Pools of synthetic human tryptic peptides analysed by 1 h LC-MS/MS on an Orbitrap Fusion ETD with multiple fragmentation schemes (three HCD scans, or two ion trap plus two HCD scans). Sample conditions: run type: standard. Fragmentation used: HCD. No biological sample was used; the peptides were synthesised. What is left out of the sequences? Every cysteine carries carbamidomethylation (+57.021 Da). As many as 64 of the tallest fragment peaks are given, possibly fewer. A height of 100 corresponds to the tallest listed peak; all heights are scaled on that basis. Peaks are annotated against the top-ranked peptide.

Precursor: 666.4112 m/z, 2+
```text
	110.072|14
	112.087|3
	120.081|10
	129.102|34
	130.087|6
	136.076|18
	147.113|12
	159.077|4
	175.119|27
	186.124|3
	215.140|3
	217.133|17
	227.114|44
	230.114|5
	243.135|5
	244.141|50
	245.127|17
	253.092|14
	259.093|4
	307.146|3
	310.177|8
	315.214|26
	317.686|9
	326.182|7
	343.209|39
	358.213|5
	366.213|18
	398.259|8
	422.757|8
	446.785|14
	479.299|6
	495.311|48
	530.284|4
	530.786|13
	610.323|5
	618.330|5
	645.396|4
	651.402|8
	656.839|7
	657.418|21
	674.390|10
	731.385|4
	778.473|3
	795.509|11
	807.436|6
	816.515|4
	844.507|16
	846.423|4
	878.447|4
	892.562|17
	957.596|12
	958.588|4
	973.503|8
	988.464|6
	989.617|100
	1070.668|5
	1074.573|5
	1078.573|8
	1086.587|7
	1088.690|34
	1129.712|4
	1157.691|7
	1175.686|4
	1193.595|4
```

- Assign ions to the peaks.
  m/z 175.119: y1 +R
m/z 795.509: y7
m/z 398.259: y7++
m/z 892.562: y8 +P
m/z 446.785: y8++
m/z 989.617: y9 +P
m/z 495.311: y9++
m/z 1088.690: y10 +V
m/z 244.141: b2 +SR
m/z 343.209: b3 +V
m/z 317.686: b6++ +PPP
m/z 366.213: b7++ +P
m/z 844.507: b8 +I
m/z 422.757: b8++
m/z 957.596: b9 +L
m/z 479.299: b9++
m/z 1070.668: b10 +L
m/z 1157.691: b11 +S
m/z 245.127: y2-NH3
m/z 358.213: y3-NH3
m/z 778.473: y7-NH3
m/z 227.114: b2-NH3
m/z 326.182: b3-NH3
m/z 315.214: a3
m/z 816.515: a8
m/z 1129.712: a11
m/z 112.087: immonium R-NH3

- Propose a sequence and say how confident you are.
  SRVPPPPILLSR 0.99

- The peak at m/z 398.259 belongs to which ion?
  The peak at m/z 398.259 is the ion y7++, which here means the last 7 residues (PPILLSR), charge 2+.

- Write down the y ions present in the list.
  y1, y7, y8, y9 and y10.